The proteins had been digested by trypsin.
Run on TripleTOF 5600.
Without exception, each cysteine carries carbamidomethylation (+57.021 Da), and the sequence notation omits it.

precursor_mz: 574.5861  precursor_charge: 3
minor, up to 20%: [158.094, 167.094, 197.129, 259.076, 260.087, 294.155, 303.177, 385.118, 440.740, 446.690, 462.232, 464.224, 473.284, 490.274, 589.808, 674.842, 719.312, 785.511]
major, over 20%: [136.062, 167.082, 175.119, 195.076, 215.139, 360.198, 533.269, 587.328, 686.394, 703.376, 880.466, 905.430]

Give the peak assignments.
175.12: y1 +R
303.18: y3 +AG
360.20: y4 +G
473.28: y5 +L
587.33: y6 +N
686.39: y7 +V
880.47: y9 +GH
440.74: y9(2+)
490.27: y10(2+) +V
158.09: y1-NH3
674.84: y14-H3PO4(2+)
259.08: b2-NH3
294.16: internal-VGH

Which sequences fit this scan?
QM(+15.99)GNS(+79.97)EVGHVNLGAGR, probability 0.99

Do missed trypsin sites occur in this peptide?
None.

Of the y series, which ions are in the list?
y1, y3, y4, y5, y6, y7, y9 and y10.

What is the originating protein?
2,3-bisphosphoglycerate-independent phosphoglycerate mutase (gpmM, A0AAW8AF86), residues 60 to 75; it is shared, with other genes numbering 6.

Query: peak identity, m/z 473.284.
Ion: y5. m/z: 473.284. Corresponds to the last 5 residues (LGAGR), charge 1+.